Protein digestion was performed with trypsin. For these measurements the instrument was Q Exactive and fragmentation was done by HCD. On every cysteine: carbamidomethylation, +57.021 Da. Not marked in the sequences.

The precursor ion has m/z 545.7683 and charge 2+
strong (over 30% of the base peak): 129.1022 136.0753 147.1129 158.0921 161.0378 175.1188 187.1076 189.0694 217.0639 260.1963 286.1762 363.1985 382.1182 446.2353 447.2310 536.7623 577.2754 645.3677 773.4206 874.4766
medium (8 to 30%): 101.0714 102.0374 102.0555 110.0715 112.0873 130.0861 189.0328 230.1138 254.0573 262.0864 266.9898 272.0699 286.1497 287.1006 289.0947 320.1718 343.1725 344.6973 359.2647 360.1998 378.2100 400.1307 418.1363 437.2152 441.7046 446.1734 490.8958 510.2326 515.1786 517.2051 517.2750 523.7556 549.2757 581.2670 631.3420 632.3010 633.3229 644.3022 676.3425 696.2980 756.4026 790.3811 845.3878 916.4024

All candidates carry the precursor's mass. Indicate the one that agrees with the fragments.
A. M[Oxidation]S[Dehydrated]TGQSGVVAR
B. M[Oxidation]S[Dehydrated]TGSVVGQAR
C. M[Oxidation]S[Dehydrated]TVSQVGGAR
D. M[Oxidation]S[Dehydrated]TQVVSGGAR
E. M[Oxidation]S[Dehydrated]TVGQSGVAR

D
Matched ions (b and y): 6 for A, 6 for B, 7 for C, 11 for D and 6 for E.

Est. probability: 0.90
Matched peaks:
175.1188 → y1 +R
360.1998 → y4 +GGA
447.2310 → y5 +S
645.3677 → y7 +VV
773.4206 → y8 +Q
874.4766 → y9 +T
217.0639 → b2 +M[Oxidation]S[Dehydrated]
446.1734 → b4 +TQ
644.3022 → b6 +VV
845.3878 → b9 +SGG
916.4024 → b10 +A
158.0921 → y1-NH3
286.1497 → y3-NH3
343.1725 → y4-NH3
756.4026 → y8-NH3
378.2100 → y8-H2O^2
189.0694 → a2
536.7623 → prec-H2O^2
187.1076 → int VS
230.1138 → int TQ
286.1762 → int VVS
101.0714 → imm. Q
112.0873 → imm. R-NH3